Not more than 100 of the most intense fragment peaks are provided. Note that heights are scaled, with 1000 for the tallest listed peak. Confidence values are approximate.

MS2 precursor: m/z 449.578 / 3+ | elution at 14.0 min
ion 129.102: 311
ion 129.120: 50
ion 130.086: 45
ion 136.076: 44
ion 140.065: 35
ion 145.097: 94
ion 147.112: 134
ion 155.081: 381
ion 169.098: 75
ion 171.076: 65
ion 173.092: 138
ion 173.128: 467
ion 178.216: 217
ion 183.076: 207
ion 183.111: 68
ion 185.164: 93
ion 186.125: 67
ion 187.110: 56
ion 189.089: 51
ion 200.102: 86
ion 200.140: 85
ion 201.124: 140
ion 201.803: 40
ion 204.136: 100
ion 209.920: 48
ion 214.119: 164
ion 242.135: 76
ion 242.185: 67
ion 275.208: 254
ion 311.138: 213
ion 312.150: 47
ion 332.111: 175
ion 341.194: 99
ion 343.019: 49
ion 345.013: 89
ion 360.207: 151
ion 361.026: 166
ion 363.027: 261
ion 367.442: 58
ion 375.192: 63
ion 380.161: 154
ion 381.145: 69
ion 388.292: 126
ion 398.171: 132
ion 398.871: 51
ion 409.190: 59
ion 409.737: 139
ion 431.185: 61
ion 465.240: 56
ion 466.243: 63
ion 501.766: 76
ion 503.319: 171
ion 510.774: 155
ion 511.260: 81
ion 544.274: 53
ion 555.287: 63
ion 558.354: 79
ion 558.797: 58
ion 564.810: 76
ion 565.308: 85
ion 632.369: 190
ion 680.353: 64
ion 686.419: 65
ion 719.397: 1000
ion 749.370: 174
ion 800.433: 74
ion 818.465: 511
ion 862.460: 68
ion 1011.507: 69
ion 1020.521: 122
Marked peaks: {"y_1 +K": 147.112, "y_2 +K": 275.208, "y_3 +I": 388.292, "y_4 +D": 503.319, "y_5 +E": 632.369, "y_6 +S": 719.397, "y_6²⁺": 360.207, "y_7 +V": 818.465, "y_7²⁺": 409.737, "y_1-H2O": 129.102, "y_1-NH3": 130.086, "y_10-H2O²⁺": 564.810, "y_10-NH3²⁺": 565.308, "b_2-H2O": 183.076, "b_3-H2O": 311.138, "b_4-H2O": 398.171, "b_5-H2O": 511.260, "a_2": 173.092, "int SED": 332.111}
Likeliest peptide: EAQSIVSEDIKK - very high
Mods: none
Intensity explained: 45%
Bonds covered: 7 of 11
Source protein: ATP synthase subunit b', chloroplastic (atpG, M9PQX2)
Position in protein: 98-109
Observed mass: 1345.712 Da
Residues the ladder does not order: E1-I5

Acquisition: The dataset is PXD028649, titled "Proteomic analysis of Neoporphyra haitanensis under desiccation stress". The sample was obtained from Pyropia haitanensis. Sample conditions: material: thalli; treatment: desiccation to 5% relative water content. Digestion enzyme: trypsin. MS/MS on Orbitrap Fusion Lumos, fragmentation by HCD.